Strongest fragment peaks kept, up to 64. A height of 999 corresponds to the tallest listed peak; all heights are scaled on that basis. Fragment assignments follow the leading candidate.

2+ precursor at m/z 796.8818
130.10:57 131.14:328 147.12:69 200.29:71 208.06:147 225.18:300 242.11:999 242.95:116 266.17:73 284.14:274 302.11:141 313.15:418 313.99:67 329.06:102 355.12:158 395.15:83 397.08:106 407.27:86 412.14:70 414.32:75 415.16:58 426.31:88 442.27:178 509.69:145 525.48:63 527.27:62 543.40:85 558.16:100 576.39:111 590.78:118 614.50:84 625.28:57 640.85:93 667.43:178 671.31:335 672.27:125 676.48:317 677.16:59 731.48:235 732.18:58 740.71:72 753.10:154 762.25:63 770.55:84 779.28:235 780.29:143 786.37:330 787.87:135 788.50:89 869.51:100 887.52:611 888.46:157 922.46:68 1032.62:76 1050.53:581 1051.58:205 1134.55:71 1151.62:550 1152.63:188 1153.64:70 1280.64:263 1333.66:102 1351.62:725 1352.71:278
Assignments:
- y1 +K, 147.12
- y2 +H, 284.14
- y3 +A, 355.12
- y4 +A, 426.31
- y5 +T, 527.27
- y6 +S, 614.50
- y7 +G, 671.31
- y8 +D, 786.37
- y9 +T, 887.52
- y10 +Y, 1050.53
- y11 +T, 1151.62
- y11 2+, 576.39
- y12 +E, 1280.64
- y12 2+, 640.85
- y13 +A, 1351.62
- y13 2+, 676.48
- b2 +LQ, 242.11
- b3 +A, 313.15
- b4 +E, 442.27
- b5 +T, 543.40
- b8 +YTD, 922.46
- y1-NH3, 130.10
- y2-H2O, 266.17
- y9-H2O, 869.51
- y10-H2O, 1032.62
- y11-NH3, 1134.55
- y13-H2O, 1333.66
- y13-H2O 2+, 667.43
- y14-H2O 2+, 731.48
- b2-NH3, 225.18
- a4, 414.32
- prec-H2O 2+, 787.87
- y7 iso1, 672.27
- y9 iso1, 888.46
- y10 iso1, 1051.58
- y11 iso1, 1152.63
- y13 iso1, 1352.71
Matches:
  LQAETYTDGSTAAHK | firm
Theoretical neutral mass: 1591.7478 Da
Protein: Catalase (katA, A0A1S1NVM4)
Position in protein: 512-526
Species: Methylorubrum extorquens
Residues the ladder does not order: L1-Q2

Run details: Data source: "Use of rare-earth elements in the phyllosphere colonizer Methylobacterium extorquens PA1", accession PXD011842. Taxonomy: Methylorubrum extorquens PA1. Recorded for this sample: strain: PA1; material: bacterial cells; setting: in planta (Arabidopsis thaliana phyllosphere). Proteolysis: trypsin. Fragmentation by HCD; spectra measured on Orbitrap Fusion. The fragment scans are low resolution (about ±0.5 m/z).